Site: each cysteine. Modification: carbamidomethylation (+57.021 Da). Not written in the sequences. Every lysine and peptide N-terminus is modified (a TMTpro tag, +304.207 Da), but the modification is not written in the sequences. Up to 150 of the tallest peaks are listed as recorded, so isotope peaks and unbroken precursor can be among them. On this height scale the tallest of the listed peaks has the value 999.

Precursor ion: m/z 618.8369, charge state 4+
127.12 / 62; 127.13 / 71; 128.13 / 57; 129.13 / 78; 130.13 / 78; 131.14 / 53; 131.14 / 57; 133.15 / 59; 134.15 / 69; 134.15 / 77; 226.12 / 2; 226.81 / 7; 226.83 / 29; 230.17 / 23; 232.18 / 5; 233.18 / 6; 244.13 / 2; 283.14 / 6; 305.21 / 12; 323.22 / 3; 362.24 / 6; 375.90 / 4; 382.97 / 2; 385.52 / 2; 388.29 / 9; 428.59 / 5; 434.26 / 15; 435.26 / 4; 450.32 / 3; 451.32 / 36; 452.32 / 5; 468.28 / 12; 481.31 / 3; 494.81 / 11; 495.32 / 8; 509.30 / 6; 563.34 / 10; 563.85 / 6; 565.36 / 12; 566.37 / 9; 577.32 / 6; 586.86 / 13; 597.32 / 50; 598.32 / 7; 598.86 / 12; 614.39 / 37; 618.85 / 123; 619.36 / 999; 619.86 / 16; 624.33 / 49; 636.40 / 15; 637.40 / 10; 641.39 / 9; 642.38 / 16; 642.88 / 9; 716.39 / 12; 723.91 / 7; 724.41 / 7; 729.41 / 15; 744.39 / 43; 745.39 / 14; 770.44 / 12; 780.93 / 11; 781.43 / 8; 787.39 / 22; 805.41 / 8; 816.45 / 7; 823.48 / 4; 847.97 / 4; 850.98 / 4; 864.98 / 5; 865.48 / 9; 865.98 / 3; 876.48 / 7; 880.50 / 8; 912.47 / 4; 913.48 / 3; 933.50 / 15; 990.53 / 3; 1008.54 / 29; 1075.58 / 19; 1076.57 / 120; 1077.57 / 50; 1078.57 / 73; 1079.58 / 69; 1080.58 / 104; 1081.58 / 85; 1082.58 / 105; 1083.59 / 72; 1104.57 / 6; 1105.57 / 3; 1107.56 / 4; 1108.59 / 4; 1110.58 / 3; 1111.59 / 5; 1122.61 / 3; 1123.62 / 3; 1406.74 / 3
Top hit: EYFPANYSAHGRPNIK
Confidence: 98%
Other possibilities: -
Modifications: only the fixed ones; Molecular formula: C101[13C]14H172N26[15N]4O30; Theoretical neutral mass: 2471.3207 Da; Intensity explained: 31%; Backbone bonds with an ion: 11 of 15; Residues the ladder does not order: G11-I15
Matched peaks:
reporter ion 127.12
reporter ion 127.13
reporter ion 128.13
reporter ion 129.13
reporter ion 130.13
reporter ion 131.14
reporter ion 131.14
reporter ion 133.15
reporter ion 134.15
reporter ion 134.15
internal-PAN 283.14
whole tag 305.21
y7+++ 375.90
y9+++ 428.59
b1 434.26
b1 M+1 435.26
y1 451.32
y1 M+1 452.32
y6++ 494.81
y6++ M+1 495.32
y7++ 563.34
y7++ M+1 563.85
b2 597.32
b2 M+1 598.32
y8++ 598.86
y9++ 642.38
y9++ M+1 642.88
a3 716.39
y10++ 723.91
y10++ M+1 724.41
b3 744.39
b3 M+1 745.39
y11++ 780.93
y11++ M+1 781.43
y12++ 816.45
y13++ 864.98
y13++ M+1 865.48
y13++ M+2 865.98
b5 912.47
b5 M+1 913.48

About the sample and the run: Proteins were subjected to digestion with trypsin. Tandem mass spectra were obtained on Orbitrap Fusion Lumos.